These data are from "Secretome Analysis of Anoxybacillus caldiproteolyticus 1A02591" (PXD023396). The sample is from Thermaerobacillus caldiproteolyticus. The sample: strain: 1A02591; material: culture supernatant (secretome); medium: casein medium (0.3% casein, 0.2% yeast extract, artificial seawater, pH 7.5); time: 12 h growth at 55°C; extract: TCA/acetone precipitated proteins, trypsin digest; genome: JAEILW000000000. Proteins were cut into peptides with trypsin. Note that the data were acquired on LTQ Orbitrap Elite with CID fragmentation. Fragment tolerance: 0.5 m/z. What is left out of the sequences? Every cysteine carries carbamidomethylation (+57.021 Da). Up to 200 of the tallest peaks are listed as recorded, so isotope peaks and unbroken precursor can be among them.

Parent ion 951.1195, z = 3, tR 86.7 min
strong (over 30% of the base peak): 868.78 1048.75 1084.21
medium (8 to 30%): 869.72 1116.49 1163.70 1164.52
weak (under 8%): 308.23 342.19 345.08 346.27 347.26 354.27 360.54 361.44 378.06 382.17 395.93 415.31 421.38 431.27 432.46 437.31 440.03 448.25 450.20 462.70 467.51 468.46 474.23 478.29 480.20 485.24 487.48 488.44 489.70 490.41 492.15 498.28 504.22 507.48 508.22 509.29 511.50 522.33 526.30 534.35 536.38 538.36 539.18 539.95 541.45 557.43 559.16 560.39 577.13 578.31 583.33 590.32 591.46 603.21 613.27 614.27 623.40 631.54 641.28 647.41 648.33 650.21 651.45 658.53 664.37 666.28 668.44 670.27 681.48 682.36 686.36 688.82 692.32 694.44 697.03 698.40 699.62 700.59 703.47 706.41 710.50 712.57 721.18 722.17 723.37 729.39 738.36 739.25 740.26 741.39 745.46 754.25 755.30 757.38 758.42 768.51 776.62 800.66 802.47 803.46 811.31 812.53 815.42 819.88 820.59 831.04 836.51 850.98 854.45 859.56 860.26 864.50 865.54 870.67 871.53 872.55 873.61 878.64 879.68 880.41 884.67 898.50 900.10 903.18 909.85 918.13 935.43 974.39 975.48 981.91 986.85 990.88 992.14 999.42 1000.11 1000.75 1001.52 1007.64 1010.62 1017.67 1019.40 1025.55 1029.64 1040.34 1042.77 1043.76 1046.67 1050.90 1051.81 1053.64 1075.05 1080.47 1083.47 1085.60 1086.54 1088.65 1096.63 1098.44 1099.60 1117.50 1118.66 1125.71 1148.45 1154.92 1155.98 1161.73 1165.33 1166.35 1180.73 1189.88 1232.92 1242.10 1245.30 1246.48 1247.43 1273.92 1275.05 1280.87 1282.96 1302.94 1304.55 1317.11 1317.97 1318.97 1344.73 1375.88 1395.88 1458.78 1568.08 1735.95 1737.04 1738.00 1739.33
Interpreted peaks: 872.55 is y8, 868.78 is y16++, 918.13 is y17++ +V, 1083.47 is y20++ +APY, 1163.70 is y21++ +C, 1245.30 is y22++ +Y, 1273.92 is y23++ +G, 878.64 is y24+++ +S, 526.30 is b5, 1116.49 is b10, 1246.48 is b23++, 508.22 is b5-H2O, 739.25 is b7-H2O, 1098.44 is b10-H2O, 509.29 is b5-H2O iso1, 740.26 is b7-H2O iso1, 873.61 is y8 iso1, 1099.60 is b10-H2O iso1, 1117.50 is b10 iso1
Rank 1: SMSGYCAPYVPGWDTHGLPIETALTK [0.90]
Formula: C128H191N31O39S2 | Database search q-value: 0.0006 | Source protein: Isoleucine--tRNA ligase (ileS, A0A7V9Z528) | Position in protein: 82-107 | Protein's organism: Thermaerobacillus caldiproteolyticus | Precursor neutral mass: 2850.337 Da | Residues the ladder does not order: S1-M2, A7-Y9, P11-L18, P19-A23, L24-K26